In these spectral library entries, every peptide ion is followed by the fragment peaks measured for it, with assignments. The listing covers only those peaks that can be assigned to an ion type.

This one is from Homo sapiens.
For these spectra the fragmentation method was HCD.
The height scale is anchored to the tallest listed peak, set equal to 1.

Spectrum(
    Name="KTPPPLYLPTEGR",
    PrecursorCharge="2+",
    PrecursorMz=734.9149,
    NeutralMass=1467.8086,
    peakList={175.121: (0.03, "y1"), 195.114: (0.04, "int(PP)"), 199.107: (0.02, "int(TP)"), 232.140: (0.03, "y2"), 475.254: (0.02, "int(YLPT)"), 523.288: (0.10, "y9++"), 559.285: (0.12, "y5"), 571.814: (0.53, "y10++"), 620.341: (1.00, "y11++"), 670.865: (0.03, "y12++"), 672.365: (0.03, "y6"), 835.432: (0.03, "y7"), 1045.563: (0.24, "y9"), 1142.618: (0.19, "y10"), 1239.676: (0.12, "y11")}
)
Confidence: 99%

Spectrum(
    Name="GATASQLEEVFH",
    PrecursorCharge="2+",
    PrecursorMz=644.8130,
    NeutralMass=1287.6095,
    peakList={110.072: (0.40, "Imm-H"), 120.081: (0.16, "Imm-F"), 129.066: (0.14, "b2"), 145.097: (0.20, "int(AT-CO)"), 155.082: (0.13, "int(AT-H2O)"), 156.077: (1.00, "y1"), 173.092: (0.22, "int(AT)"), 198.088: (0.07, "int(SQ-H2O)"), 212.103: (0.89, "b3-H2O"), 216.098: (0.27, "int(SQ)"), 230.114: (0.51, "b3"), 243.133: (0.12, "int(LE)"), 259.093: (0.10, "int(EE)"), 283.140: (0.50, "b4-H2O"), 285.135: (0.22, "y2-H2O"), 301.151: (0.09, "b4"), 303.145: (0.94, "y2"), 329.182: (0.07, "int(SQL)"), 358.162: (0.09, "int(EEV)"), 370.172: (0.20, "b5-H2O"), 372.176: (0.16, "int(LEE)"), 388.183: (0.10, "b5"), 402.213: (0.27, "y3"), 442.218: (0.07, "y7-H2O++"), 486.230: (0.07, "y8-NH3++"), 498.234: (0.10, "b6-H2O"), 513.244: (0.12, "y4-H2O"), 531.256: (0.30, "y4"), 571.777: (0.10, "y10-H2O++"), 611.313: (0.10, "b7-H2O"), 642.287: (0.15, "y5-H2O"), 660.299: (0.54, "y5"), 773.381: (0.68, "y6"), 883.431: (0.13, "y7-H2O"), 884.416: (0.28, "y7-NH3"), 901.441: (0.16, "y7"), 970.456: (0.12, "y8-H2O"), 988.474: (0.77, "y8"), 1059.513: (0.24, "y9")}
)
Confidence: 99%

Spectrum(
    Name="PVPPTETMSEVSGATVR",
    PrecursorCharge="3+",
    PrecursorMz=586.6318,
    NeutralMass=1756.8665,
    peakList={159.114: (0.05, "int(VS-CO)"), 169.134: (0.15, "a2"), 173.130: (0.03, "int(TV-CO)"), 175.120: (0.07, "y1"), 183.114: (0.03, "int(TV-H2O)"), 187.109: (0.05, "int(VS)"), 197.130: (0.13, "b2"), 199.072: (0.09, "int(SE-H2O)"), 201.124: (0.03, "int(TV)"), 217.083: (0.10, "int(SE)"), 274.188: (0.05, "y2"), 375.237: (0.10, "y3"), 425.206: (0.05, "int(PPTE)"), 446.274: (0.12, "y4"), 503.296: (0.73, "y5"), 572.319: (0.04, "y6-H2O"), 590.329: (1.00, "y6"), 621.328: (0.13, "b6"), 657.293: (0.04, "int(PPTETM)"), 689.398: (0.35, "y7"), 704.365: (0.11, "b7-H2O"), 722.376: (0.17, "b7"), 772.872: (0.03, "y15-NH3++"), 781.383: (0.04, "y15++"), 818.443: (0.08, "y8"), 835.405: (0.03, "b8-H2O"), 853.416: (0.13, "b8"), 905.475: (0.13, "y9"), 922.435: (0.06, "b9-H2O"), 940.447: (0.03, "b9"), 1051.483: (0.05, "b10-H2O"), 1069.491: (0.25, "b10")}
)
Confidence: 99%

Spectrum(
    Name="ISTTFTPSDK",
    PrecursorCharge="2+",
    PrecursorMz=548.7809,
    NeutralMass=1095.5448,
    peakList={120.081: (0.07, "Imm-F"), 129.103: (0.17, "y1-H2O"), 130.087: (0.14, "y1-NH3"), 147.113: (0.17, "y1"), 157.098: (0.06, "int(PS-CO)"), 173.129: (0.37, "a2"), 183.113: (0.04, "b2-H2O"), 185.093: (0.17, "int(PS)"), 201.124: (0.23, "b2"), 249.124: (0.06, "int(TF)"), 262.140: (0.17, "y2"), 284.161: (0.06, "b3-H2O"), 300.120: (0.08, "int(PSD)"), 331.164: (0.04, "y3-H2O"), 349.169: (0.08, "y3"), 389.192: (0.04, "y7-H2O++"), 428.214: (0.17, "y4-H2O"), 439.717: (0.06, "y8-H2O++"), 446.226: (1.00, "y4"), 529.266: (0.05, "y5-H2O"), 676.331: (0.18, "y6-H2O"), 694.344: (0.44, "y6"), 777.383: (0.07, "y7-H2O"), 795.389: (0.30, "y7"), 896.439: (0.29, "y8"), 983.472: (0.24, "y9")}
)
Confidence: 99%